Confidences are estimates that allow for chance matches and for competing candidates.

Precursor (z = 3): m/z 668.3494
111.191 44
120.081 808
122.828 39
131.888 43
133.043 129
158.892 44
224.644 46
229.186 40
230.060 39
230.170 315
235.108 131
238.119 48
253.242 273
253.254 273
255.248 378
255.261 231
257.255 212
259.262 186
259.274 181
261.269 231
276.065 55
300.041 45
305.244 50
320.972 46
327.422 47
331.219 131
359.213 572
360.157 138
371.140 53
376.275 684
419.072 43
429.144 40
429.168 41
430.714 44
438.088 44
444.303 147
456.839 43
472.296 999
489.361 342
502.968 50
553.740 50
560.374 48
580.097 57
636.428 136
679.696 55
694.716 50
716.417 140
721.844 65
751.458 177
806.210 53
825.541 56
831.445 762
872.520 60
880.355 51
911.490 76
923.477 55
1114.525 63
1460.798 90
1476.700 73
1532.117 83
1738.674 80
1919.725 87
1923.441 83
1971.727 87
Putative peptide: [TMT6plex]-EIPFDFNC[Carbamidomethyl]DFIK[TMT6plex]
Estimated probability: 99%
Modifications: a TMT 6/10/11-plex tag on the N-terminus, carbamidomethylation on C8 and a TMT 6/10/11-plex tag on K12
Mass error: -0.6 ppm
Intensity explained: 57%
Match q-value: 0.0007
Fragment matches: 120.081 is imm. F, 133.043 is imm. C(cam), 230.170 is cleaved tag, 276.065 is int C[Carbamidomethyl]D, 331.219 is a1, 359.213 is b1, 360.157 is int PFD, 376.275 is y1, 444.303 is a2, 472.296 is b2, 489.361 is y2, 636.428 is y3, 716.417 is b4, 751.458 is y4, 831.445 is b5, 911.490 is y5

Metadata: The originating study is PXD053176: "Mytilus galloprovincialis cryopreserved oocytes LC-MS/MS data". The sample material stems from Mytilus galloprovincialis. Sample details: material: oocytes; multiplexed conditions: seawater control, DMSO 1.5 M, ethylene glycol 1.5 M, each cryoprotectant with flash freezing or monitored slow freezing; fraction: 5. Digestion: trypsin. Instrument = LTQ Orbitrap Elite.